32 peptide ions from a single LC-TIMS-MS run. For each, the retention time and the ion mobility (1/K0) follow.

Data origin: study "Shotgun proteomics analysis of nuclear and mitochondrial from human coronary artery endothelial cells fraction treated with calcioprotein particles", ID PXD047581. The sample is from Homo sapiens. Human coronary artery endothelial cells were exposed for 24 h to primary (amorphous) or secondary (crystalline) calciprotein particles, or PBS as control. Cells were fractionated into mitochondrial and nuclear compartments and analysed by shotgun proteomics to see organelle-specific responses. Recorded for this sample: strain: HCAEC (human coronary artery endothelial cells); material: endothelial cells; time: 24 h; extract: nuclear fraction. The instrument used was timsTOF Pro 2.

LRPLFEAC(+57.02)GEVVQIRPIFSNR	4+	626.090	42.1	0.908
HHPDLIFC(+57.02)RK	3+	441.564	10.1	0.754
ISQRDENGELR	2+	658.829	7.7	0.962
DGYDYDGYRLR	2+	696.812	20.1	0.968
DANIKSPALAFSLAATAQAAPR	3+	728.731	40.5	1.062
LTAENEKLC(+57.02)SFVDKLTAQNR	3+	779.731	32.5	1.026
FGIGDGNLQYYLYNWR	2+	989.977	49.2	1.149
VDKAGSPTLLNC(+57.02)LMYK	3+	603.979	33.4	0.793
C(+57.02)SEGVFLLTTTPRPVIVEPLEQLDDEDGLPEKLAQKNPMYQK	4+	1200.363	49.2	1.215
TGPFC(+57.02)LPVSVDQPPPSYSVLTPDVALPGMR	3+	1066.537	51.9	1.027
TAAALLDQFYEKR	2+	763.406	31.2	1.100
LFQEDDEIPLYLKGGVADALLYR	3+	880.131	50.0	0.993
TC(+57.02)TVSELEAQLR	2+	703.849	28.4	0.982
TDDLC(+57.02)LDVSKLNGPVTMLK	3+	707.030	42.7	0.916
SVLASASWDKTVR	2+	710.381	20.1	1.026
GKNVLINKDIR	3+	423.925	9.6	0.753
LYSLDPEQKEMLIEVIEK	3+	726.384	43.9	0.979
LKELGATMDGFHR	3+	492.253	17.3	0.815
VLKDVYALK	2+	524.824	16.3	0.892
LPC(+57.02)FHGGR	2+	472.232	10.2	0.815
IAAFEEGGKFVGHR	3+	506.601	16.5	0.804
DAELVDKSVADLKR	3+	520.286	19.6	0.815
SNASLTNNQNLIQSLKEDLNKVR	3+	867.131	40.0	1.040
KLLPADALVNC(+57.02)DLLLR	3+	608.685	43.6	0.818
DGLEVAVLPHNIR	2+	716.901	31.9	1.025
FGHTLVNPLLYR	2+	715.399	30.9	1.005
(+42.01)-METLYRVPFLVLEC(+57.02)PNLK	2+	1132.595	53.1	1.286
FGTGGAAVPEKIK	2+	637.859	14.7	1.015
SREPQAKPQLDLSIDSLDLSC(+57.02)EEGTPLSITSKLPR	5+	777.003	44.6	1.028
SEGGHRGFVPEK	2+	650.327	7.4	0.965
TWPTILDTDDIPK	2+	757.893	42.9	1.051
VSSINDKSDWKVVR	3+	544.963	14.5	0.859